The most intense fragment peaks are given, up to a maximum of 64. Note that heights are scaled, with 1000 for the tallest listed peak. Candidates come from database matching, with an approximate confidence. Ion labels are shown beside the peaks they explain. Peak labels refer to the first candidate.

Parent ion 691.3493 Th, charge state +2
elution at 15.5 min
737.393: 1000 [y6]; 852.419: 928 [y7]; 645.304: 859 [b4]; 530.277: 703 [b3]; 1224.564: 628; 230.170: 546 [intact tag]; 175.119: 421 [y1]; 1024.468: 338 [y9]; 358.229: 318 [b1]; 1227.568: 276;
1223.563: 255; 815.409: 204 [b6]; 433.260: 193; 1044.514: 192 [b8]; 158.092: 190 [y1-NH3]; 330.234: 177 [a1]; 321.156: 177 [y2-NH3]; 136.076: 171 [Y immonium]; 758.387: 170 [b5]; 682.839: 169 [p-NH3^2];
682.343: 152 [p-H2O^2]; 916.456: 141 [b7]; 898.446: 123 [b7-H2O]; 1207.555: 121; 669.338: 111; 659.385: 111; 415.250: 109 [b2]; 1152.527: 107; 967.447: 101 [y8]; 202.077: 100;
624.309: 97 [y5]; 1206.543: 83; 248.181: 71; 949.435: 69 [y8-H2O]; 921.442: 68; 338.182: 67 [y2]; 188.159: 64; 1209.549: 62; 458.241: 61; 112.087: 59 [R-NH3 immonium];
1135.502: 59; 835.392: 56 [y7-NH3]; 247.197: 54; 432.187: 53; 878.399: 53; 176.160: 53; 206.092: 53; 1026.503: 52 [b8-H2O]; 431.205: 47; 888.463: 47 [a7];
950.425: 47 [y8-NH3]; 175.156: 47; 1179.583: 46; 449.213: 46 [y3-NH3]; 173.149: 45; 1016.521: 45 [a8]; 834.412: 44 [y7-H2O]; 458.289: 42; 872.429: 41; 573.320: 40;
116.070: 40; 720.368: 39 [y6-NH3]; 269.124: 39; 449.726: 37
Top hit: (+229.16)-QGN(+0.98)DIGTQYR - almost certain, 99%
Chemical formula: C55[13C]4H93N16[15N]O21
Intensity explained: 72%
Bond coverage: 9 of 9
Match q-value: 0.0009
Precursor neutral mass: 1380.684 Da
Order not shown by the fragments: none

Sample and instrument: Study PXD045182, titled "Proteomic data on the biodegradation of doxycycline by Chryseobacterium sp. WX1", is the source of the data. Source organism: Chryseobacterium sp. P567. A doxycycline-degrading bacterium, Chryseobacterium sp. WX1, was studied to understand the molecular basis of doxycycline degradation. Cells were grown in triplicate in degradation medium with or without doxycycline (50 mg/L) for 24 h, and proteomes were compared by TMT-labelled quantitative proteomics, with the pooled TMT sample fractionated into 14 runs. Experimental condition: strain: WX1; material: cells; time: 24 h; medium: doxycycline degradation medium. The digestion used trypsin. Mass spectrometer: Orbitrap Exploris 480. Fragmentation method: HCD.